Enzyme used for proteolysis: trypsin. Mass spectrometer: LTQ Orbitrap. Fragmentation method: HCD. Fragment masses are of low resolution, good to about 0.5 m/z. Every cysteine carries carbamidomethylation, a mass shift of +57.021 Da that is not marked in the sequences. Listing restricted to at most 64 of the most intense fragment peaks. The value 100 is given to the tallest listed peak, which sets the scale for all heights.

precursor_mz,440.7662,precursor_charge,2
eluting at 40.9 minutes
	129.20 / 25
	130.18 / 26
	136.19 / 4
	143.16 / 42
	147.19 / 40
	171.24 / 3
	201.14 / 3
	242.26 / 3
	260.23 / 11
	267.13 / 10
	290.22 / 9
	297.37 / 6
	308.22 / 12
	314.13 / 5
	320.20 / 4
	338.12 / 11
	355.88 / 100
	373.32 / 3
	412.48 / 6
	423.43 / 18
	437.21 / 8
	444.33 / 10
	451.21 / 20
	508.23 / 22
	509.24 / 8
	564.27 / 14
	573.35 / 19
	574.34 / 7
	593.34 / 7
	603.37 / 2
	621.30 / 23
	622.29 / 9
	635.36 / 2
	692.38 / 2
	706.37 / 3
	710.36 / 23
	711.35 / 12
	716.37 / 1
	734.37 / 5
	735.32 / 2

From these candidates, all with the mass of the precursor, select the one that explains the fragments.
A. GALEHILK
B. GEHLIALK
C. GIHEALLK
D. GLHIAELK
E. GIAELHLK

Option C.

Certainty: 0.99
Assigned peaks:
y6++	355.88
a2	143.16
y1	147.19
y1-NH3	130.18
y1-H2O	129.20
y6	710.36
b6	621.30
b5	508.23
y5	573.35
y6 isotope	711.35
b3	308.22
y2	260.23
y4	444.33
b3-H2O	290.22
b6 isotope	622.29
b4	437.21
b5 isotope	509.24
a6	593.34
y5 isotope	574.34
y7++	412.48
b7	734.37
y3	373.32
y2-H2O	242.26
b2	171.24
a7	706.37
b6-H2O	603.37
b7 isotope	735.32
y6-H2O	692.38
b7-H2O	716.37